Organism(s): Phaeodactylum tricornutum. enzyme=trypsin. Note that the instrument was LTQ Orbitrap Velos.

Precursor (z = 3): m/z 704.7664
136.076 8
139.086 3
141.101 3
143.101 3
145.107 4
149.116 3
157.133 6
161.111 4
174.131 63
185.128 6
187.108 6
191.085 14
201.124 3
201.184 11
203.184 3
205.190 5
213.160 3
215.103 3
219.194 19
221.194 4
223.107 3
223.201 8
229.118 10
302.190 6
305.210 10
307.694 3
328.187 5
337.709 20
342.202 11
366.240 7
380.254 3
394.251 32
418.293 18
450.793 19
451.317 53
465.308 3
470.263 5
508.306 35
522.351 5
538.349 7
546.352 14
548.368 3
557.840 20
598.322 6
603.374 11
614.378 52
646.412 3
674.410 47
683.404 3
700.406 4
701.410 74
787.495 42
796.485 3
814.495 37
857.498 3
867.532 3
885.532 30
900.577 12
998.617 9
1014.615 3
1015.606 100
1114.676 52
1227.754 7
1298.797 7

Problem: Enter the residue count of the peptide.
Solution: A total of 14 residues.

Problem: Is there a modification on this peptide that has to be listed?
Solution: Yes, the peptide bears an iTRAQ 8-plex tag on the N-terminus and an iTRAQ 8-plex tag on K14.

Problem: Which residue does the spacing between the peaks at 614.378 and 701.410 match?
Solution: The gap equals 87.032 and corresponds to serine (S), which has a residue mass of 87.032.

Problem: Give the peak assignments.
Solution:
m/z 451.317: y1+
m/z 614.378: y2+
m/z 307.694: y2++
m/z 701.410: y3+
m/z 814.495: y4+
m/z 885.532: y5+
m/z 998.617: y6+
m/z 418.293: b1+
m/z 546.352: b2+
m/z 603.374: b3+
m/z 674.410: b4+
m/z 787.495: b5+
m/z 900.577: b6+
m/z 1015.606: b7+
m/z 1114.676: b8+
m/z 1227.754: b9+
m/z 1298.797: b10+
m/z 683.404: y3-H2O+
m/z 342.202: y3-H2O++
m/z 796.485: y4-H2O+
m/z 867.532: y5-H2O+
m/z 646.412: a4+
m/z 157.133: int AI-CO
m/z 185.128: int AI
m/z 187.108: int DV-CO
m/z 201.124: int LS
m/z 213.160: int VL
m/z 215.103: int DV
m/z 229.118: int LD
m/z 328.187: int LDV
m/z 136.076: imm. Y
m/z 305.210: intact tag

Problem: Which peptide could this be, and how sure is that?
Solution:
  [+304.2054]-LQGAILDVLALSYK[+304.2054] [99%]